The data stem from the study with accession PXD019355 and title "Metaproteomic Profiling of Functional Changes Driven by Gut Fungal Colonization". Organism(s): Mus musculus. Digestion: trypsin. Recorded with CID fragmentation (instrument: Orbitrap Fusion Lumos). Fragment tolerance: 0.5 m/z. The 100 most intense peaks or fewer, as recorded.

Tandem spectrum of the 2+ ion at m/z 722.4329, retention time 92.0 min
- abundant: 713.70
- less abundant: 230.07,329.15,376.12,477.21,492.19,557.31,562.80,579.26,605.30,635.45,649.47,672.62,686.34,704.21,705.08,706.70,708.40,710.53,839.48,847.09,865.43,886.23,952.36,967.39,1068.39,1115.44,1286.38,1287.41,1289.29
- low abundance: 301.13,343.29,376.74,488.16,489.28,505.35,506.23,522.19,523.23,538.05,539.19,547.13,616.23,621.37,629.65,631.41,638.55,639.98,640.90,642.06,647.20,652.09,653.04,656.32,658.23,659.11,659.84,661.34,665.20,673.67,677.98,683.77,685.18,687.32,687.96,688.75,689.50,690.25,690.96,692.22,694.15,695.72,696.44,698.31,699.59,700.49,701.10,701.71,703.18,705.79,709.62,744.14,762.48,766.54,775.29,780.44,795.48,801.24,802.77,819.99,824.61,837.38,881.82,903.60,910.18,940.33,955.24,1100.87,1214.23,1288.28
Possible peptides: {"(tmt)-VYSFLQTK(tmt)": "98%"}
Chemical formula: C63[13C]8H112N12[15N]2O17
Precursor mass error: -1.8 ppm
Explained intensity: 27%
Bonds covered: 6 of 7
Protein match: GTP:AMP phosphotransferase AK3, mitochondrial (Ak3, Q9WTP7)
Position in protein: 208-215
Observed mass: 1442.851 Da
Order taken from the database: F4-L5
Marked peaks: 713.70 is p-H2O(2+), 1115.44 is y7, 952.36 is y6, 376.12 is y1, 477.21 is y2, 329.15 is b1, 967.39 is b6, 492.19 is b2, 605.30 is y3, 579.26 is b3, 839.48 is b5, 865.43 is y5, 301.13 is a1, 698.31 is a4